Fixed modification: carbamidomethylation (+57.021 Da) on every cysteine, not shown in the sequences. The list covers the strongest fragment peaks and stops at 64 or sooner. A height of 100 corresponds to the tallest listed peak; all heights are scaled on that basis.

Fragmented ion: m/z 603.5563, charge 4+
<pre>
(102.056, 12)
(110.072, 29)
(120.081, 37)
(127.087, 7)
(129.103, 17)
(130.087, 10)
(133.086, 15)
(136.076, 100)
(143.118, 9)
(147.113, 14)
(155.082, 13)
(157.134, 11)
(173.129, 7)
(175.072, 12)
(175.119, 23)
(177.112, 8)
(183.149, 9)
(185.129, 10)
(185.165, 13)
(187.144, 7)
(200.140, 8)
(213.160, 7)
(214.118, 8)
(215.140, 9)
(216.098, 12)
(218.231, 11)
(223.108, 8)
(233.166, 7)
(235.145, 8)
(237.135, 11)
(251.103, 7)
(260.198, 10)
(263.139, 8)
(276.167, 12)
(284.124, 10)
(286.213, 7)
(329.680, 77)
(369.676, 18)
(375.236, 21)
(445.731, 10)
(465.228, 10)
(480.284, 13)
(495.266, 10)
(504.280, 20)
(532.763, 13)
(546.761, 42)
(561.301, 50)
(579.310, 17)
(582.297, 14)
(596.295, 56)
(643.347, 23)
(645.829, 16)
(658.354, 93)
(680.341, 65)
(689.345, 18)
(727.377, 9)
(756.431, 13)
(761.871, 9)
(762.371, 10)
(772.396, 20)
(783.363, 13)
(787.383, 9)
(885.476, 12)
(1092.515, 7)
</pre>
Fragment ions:
* 175.119 = y1
* 276.167 = y2
* 375.236 = y3
* 504.280 = y4
* 561.301 = y5
* 658.354 = y6
* 329.680 = y6^2
* 772.396 = y7
* 465.228 = b8^2
* 1092.515 = b9
* 546.761 = b9^2
* 596.295 = b10^2
* 645.829 = b11^2
* 689.345 = b12^2
* 680.341 = b12-18^2
* 761.871 = b13-18^2
* 175.072 = a2
* 127.087 = internal PG-28
* 155.082 = internal PG
* 214.118 = internal VN
* 223.108 = internal SY-28
* 235.145 = internal YV-28
* 251.103 = internal SY
* 263.139 = internal YV
* 284.124 = internal PGE
* 102.056 = immonium E
* 110.072 = immonium H
* 136.076 = immonium Y
* 762.371 = b13-18^2 isotope
Proposed sequence: DSPLEHHLYVVSYVNPGEVTR, 99%
Mods: none; Precursor mass error: +1.8 ppm; Intensity explained: 65%; Protein's organism: Homo sapiens; Observed mass: 2410.196 Da

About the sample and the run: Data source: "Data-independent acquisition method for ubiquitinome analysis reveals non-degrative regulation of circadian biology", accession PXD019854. The sample was taken from Homo sapiens. Recorded for this sample: strain: U2OS; material: cells; treatment: MG132 (proteasome inhibitor); dose: 10 µM; time: 4 h; medium: DMEM with 10% fetal bovine serum; extract: diGly (K-ε-GG) antibody enrichment; fraction: pool P1. Proteolysis: trypsin. How were the spectra acquired? On Q Exactive, using HCD.